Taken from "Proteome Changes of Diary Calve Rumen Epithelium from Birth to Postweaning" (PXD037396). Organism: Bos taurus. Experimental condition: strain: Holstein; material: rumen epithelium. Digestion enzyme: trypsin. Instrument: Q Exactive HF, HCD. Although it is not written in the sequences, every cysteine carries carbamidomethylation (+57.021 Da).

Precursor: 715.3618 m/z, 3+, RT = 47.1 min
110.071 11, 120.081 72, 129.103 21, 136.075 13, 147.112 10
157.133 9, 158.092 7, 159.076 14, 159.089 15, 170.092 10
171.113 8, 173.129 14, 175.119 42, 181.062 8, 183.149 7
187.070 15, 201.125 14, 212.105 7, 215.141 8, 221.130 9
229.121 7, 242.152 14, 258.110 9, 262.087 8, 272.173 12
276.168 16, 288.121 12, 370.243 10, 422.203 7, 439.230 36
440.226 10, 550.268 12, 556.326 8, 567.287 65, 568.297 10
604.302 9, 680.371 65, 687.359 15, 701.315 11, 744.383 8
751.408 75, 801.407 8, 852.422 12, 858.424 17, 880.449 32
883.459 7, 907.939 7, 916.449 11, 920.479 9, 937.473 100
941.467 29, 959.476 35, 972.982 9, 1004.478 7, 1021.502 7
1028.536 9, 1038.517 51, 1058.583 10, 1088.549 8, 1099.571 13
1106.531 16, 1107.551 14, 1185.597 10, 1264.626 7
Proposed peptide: KLQWMGGGTFTGEALQYTR
Estimated probability: 0.99
PTMs: none
Monoisotopic mass: 2143.0521 Da
Precursor mass error: +5.4 ppm
Bonds covered: 16 of 18
Protein: Collagen alpha-1(VI) chain (COL6A1, E1BI98)
Residues: 693-711
Protein's organism: Bos taurus
Fragment ions:
110.071 11 [?], 120.081 72 [Imm-F], 129.103 21 [?], 136.075 13 [Imm-Y], 147.112 10 [?]
157.133 9 [?], 158.092 7 [y1-NH3], 159.076 14 [internal GT], 159.089 15 [Imm-W], 170.092 10 [?]
171.113 8 [?], 173.129 14 [?], 175.119 42 [y1], 181.062 8 [?], 183.149 7 [?]
187.070 15 [internal GE], 201.125 14 [?], 212.105 7 [?], 215.141 8 [?], 221.130 9 [?]
229.121 7 [?], 242.152 14 [internal LQ], 258.110 9 [internal GEA], 262.087 8 [?], 272.173 12 [?]
276.168 16 [y2], 288.121 12 [internal TGE], 370.243 10 [b3], 422.203 7 [y3-NH3], 439.230 36 [y3]
440.226 10 [?], 550.268 12 [y4-NH3], 556.326 8 [b4], 567.287 65 [y4], 568.297 10 [?]
604.302 9 [b11^2+], 680.371 65 [y5], 687.359 15 [b5], 701.315 11 [?], 744.383 8 [b6]
751.408 75 [y6], 801.407 8 [b7], 852.422 12 [?], 858.424 17 [b8], 880.449 32 [y7]
883.459 7 [?], 907.939 7 [?], 916.449 11 [?], 920.479 9 [?], 937.473 100 [y8]
941.467 29 [b9-H2O], 959.476 35 [b9], 972.982 9 [?], 1004.478 7 [?], 1021.502 7 [y9-NH3]
1028.536 9 [?], 1038.517 51 [y9], 1058.583 10 [?], 1088.549 8 [b10-H2O], 1099.571 13 [?]
1106.531 16 [b10], 1107.551 14 [?], 1185.597 10 [y10], 1264.626 7 [b12]